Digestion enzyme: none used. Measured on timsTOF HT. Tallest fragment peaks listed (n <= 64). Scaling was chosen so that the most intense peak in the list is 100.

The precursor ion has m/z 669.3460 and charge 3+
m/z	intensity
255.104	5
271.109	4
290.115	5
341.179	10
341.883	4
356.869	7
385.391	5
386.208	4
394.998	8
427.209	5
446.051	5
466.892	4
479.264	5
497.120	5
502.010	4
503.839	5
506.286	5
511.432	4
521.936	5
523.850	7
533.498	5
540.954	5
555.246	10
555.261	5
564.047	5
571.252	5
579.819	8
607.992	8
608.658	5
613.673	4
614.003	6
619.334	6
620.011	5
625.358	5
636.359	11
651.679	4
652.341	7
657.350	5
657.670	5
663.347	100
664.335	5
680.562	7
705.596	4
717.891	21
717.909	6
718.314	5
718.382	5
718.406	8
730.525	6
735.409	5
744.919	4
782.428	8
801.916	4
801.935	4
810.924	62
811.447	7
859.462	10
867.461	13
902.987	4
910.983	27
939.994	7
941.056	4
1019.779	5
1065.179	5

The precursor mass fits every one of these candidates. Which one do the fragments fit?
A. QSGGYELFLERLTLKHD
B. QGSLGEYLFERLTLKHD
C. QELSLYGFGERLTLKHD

Final answer: B, QGSLGEYLFERLTLKHD. Count the b and y ions that match: 4 for A, 9 for B and 3 for C.

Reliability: fairly high, 90%
Annotation:
- y2, 271.109
- b4, 386.208
- y8^2, 506.286
- b6-NH3, 555.246
- y9^2, 579.819
- y10^2, 636.359
- prec-H2O^3, 663.347
- y11^2, 717.891
- b7-NH3, 718.314
- y13-H2O^2, 801.916
- y13^2, 810.924
- b15-H2O^2, 859.462
- y14^2, 867.461
- y15^2, 910.983